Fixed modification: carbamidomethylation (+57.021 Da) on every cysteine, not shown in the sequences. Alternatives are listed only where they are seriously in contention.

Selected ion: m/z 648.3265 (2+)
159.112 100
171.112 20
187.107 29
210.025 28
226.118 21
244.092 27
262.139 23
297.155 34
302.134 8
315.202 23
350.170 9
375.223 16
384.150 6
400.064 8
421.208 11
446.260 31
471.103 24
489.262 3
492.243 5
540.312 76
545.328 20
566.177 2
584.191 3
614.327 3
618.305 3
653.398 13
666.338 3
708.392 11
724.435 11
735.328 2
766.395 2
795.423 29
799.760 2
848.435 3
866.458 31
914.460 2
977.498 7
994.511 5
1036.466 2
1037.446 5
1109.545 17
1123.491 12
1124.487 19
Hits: {"SVDQASYVALDK": 0.99}
PTMs: none
Elemental formula: C56H90N14O21
Calculated mass: 1294.6405 Da
Matched intensity: 56%
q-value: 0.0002
Source protein: Fibrinogen alpha chain (LOC106578169, A0A1S3N9Y0)
Observed mass: 1294.638 Da
Termini: one end was not made by the enzyme
Fragment assignments: a2 at 159.11; y4 at 446.26; y8 at 866.46; y7 at 795.42; b2 at 187.11; DQ internal at 244.09; y2 at 262.14; VA internal at 171.11; y5 at 545.33; y10 at 1109.55; y3 at 375.22; y6 at 708.39; ASYV internal at 421.21; SYV internal at 350.17; b3 at 302.13; y9-NH3 at 977.50; y9 at 994.51

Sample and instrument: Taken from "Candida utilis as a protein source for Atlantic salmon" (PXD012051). Species: Salmo salar. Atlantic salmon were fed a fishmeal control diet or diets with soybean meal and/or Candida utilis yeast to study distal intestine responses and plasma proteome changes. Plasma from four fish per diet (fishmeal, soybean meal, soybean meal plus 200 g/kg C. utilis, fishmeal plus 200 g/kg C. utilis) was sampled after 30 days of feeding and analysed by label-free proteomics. Sample conditions: material: blood plasma. Digestion was done with trypsin. Acquisition instrument: Q Exactive.